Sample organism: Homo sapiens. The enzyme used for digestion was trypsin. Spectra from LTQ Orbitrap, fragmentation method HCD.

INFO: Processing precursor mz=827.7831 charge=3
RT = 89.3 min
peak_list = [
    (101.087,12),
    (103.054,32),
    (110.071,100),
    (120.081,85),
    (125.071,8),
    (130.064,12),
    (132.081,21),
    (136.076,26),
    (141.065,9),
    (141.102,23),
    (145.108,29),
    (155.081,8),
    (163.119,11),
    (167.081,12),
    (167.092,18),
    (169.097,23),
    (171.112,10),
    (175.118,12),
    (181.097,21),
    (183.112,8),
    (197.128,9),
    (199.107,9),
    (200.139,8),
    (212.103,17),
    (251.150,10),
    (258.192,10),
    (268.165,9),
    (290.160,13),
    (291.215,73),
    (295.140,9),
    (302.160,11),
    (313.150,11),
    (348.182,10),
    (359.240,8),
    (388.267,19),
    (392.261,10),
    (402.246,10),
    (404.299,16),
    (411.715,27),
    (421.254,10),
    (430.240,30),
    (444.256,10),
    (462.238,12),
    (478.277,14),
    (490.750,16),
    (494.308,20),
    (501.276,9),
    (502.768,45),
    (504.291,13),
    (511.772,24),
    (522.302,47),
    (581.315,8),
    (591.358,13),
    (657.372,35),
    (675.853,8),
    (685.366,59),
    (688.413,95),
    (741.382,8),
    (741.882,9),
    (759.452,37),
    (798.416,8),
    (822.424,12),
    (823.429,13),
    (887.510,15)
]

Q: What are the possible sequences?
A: [iTRAQ4plex]-ITYYHLSFPTNIQAPAVVFR (99%)

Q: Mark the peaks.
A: 110.071 imm(H) | 688.413 y6 | 120.081 imm(F) | 685.366 b4 | 522.302 b3 | 502.768 b7-18^2 | 759.452 y7 | 657.372 a4 | 145.108 tag ion | 411.715 b5^2 | 136.076 imm(Y) | 511.772 b7^2 | 141.102 int(AP-28) | 169.097 int(AP) | 181.097 int(PT-18) | 494.308 a3 | 887.510 y8 | 504.291 b3-18 | 591.358 y5 | 175.118 y1 | 822.424 b5 | 313.150 int(PTN) | 444.256 y8^2 | 258.192 b1 | 251.150 int(HL) | 421.254 y3 | 171.112 int(AV) | 199.107 int(PT) | 295.140 int(PTN-18) | 268.165 int(PAV) | 741.882 b11^2 iso1 | 359.240 b2 | 741.382 b11^2